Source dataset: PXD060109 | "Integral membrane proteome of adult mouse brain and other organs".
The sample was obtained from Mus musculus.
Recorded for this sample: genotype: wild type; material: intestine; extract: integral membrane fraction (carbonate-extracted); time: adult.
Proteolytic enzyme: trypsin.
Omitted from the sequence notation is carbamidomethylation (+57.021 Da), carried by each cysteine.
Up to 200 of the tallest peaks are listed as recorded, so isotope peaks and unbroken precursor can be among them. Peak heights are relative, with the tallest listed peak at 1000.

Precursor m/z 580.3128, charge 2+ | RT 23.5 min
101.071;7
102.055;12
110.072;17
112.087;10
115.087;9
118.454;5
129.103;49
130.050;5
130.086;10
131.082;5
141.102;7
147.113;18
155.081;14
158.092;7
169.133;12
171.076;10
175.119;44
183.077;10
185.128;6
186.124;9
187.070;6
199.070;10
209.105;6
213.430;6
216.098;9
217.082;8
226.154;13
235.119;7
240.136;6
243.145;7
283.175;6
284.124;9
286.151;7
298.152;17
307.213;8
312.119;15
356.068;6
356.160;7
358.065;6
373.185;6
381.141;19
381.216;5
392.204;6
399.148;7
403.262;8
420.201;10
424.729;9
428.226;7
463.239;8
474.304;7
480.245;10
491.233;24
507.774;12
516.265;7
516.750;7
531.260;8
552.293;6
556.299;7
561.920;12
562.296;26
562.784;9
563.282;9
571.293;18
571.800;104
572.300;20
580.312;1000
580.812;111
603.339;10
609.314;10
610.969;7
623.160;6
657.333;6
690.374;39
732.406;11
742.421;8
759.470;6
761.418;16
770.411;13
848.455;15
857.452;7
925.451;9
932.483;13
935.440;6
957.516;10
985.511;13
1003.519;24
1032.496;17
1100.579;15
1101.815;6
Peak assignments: y1 (175.119); y6 (732.406); y8 (932.483); y9 (1003.519); b4 (428.226); b6 (657.333); b7 (770.411); b8 (857.452); b9 (985.511); y1-NH3 (158.092); y2-NH3 (286.151); y3-NH3 (373.185); a7 (742.421); a9 (957.516); parent-NH3++ (571.800); parent++ (580.312); immonium Q (101.071); immonium E (102.055); immonium R-NH3 (112.087); parent-NH3++ isotope (572.300); parent++ isotope (580.812)
Peptide matches:
* RAAEQTLSQR 99%
Chemical formula: C46H82N18O17; Monoisotopic mass: 1158.6105 Da; Intensity explained: 66%; Bonds covered: 7 of 9; Species: Mus musculus; Measured neutral mass: 1158.611 Da